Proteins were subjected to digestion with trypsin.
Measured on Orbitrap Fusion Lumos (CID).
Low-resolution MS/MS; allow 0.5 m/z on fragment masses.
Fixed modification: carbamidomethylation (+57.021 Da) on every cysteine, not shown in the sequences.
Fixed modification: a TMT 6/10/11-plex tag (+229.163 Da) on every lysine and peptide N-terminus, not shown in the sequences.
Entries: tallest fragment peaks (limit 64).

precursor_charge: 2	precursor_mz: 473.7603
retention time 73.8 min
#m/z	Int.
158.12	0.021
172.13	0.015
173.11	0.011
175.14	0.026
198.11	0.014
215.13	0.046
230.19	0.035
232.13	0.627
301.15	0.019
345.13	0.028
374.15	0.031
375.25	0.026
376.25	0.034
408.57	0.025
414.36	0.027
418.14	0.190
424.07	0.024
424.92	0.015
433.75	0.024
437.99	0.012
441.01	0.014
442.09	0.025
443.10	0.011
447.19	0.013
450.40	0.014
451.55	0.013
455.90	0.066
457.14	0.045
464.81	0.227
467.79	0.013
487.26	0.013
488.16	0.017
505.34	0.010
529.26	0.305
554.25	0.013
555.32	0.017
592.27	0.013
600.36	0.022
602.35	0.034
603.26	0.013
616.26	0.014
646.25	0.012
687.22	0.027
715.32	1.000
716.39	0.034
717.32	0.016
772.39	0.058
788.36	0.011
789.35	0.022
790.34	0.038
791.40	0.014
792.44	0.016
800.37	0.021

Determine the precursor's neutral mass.
The expression (m/z − 1.00728) × 2 evaluates to 945.506 Da.

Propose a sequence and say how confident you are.
ALDADGR
Certainty: 99%
Could also be: none in contention

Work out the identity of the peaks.
175.14 y1 +R | 232.13 y2 +G | 418.14 y4 +AD | 414.36 b2 +AL | 529.26 b3 +D | 600.36 b4 +A | 715.32 b5 +D | 772.39 b6 +G | 158.12 y1-NH3 | 215.13 y2-NH3 | 464.81 parent-H2O(2+) | 716.39 b5 M+1

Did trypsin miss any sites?
No missed sites.

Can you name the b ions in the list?
b2, b3, b4, b5 and b6.